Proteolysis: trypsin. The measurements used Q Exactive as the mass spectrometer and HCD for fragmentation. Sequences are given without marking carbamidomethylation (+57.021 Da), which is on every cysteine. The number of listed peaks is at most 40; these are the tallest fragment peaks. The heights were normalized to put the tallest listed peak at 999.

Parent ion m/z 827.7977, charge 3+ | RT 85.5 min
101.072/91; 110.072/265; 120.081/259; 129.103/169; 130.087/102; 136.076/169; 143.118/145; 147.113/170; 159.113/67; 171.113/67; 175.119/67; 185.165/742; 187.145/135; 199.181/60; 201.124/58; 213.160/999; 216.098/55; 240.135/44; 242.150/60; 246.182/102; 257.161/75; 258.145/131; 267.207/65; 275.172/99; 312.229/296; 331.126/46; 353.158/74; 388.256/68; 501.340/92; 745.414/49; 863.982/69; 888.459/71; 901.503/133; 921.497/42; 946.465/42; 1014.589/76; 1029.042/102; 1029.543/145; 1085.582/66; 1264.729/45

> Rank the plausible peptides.
* VLVLSQDYGK[GG]HLLGVEDLLQK [0.99]

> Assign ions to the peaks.
imm(Q) 101.072
imm(H) 110.072
y1-H2O 129.103
y1-NH3 130.087
imm(Y) 136.076
int(LG-CO) 143.118
y1 147.113
int(LG) 171.113
a2 185.165
int(LS) 201.124
b2 213.160
int(SQ) 216.098
int(LQ) 242.150
y2-H2O 257.161
y2-NH3 258.145
y2 275.172
b3 312.229
int(SQD) 331.126
y3 388.256
y4 501.340
y6 745.414
y14++ 863.982
y8 901.503
y15++ 921.497
y9 1014.589
y17++ 1029.042
y17++ iso1 1029.543
y18++ 1085.582
y11 1264.729

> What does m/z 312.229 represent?
m/z 312.229 is due to b3, that is, the first 3 residues (VLV), charge 1+.